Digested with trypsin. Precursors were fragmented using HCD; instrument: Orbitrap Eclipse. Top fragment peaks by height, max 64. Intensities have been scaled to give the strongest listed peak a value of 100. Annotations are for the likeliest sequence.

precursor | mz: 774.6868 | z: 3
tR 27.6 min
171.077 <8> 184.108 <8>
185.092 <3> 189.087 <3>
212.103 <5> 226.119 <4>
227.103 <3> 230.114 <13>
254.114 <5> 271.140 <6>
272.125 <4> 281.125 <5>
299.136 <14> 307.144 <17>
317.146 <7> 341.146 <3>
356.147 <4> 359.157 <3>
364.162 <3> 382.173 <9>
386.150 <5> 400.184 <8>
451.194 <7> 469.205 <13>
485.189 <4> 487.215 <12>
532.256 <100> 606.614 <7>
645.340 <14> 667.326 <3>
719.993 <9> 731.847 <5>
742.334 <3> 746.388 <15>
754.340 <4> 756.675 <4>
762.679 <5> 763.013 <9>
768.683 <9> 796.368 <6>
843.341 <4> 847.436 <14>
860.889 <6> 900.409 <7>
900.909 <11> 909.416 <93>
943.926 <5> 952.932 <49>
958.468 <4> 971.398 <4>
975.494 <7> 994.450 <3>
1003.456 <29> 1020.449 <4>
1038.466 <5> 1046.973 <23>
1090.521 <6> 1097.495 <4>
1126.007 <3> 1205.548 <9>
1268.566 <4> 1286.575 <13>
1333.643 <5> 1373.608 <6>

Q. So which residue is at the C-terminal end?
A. K, that is, lysine.

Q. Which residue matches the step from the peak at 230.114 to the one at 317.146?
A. A gap of 87.032 fits serine (S), residue mass 87.032.

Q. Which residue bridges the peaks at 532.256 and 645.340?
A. The residue matching the gap of 113.084 is leucine or isoleucine (L/I), residue mass 113.084.

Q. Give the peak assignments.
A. 307.144 [y2+ +C[Carbamidomethyl]K] | 532.256 [y4+ +PQ] | 645.340 [y5+ +L] | 746.388 [y6+ +T] | 847.436 [y7+ +T] | 975.494 [y8+ +Q] | 1090.521 [y9+ +D] | 1205.548 [y10+ +D] | 1333.643 [y11+ +K] | 667.326 [y11++] | 731.847 [y12++ +E] | 796.368 [y13++ +E] | 860.889 [y14++ +E] | 909.416 [y15++ +P] | 952.932 [y16++ +S] | 1003.456 [y17++ +T] | 1046.973 [y18++ +S] | 1097.495 [y19++ +T] | 1126.007 [y20++ +G] | 230.114 [b3+ +AGT] | 317.146 [b4+ +S] | 958.468 [y8-NH3+] | 900.409 [y15-H2O++] | 900.909 [y15-NH3++] | 943.926 [y16-H2O++] | 994.450 [y17-H2O++] | 1038.466 [y18-NH3++] | 212.103 [b3-H2O+] | 299.136 [b4-H2O+] | 400.184 [b5-H2O+] | 487.215 [b6-H2O+] | 971.398 [b10-H2O+] | 768.683 [precursor-H2O+++] | 171.077 [internal-TS-H2O] | 185.092 [internal-SP] | 189.087 [internal-TS] | 226.119 [internal-PQ] | 227.103 [internal-PE] | 356.147 [internal-PEE] | 359.157 [internal-KDD] | 386.150 [internal-PQC[Carbamidomethyl]] | 485.189 [internal-PEEE]

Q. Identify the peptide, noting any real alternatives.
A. AGTSTSPEEEKDDQTTLPQC[Carbamidomethyl]K - 99%

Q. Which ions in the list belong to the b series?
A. b3 and b4.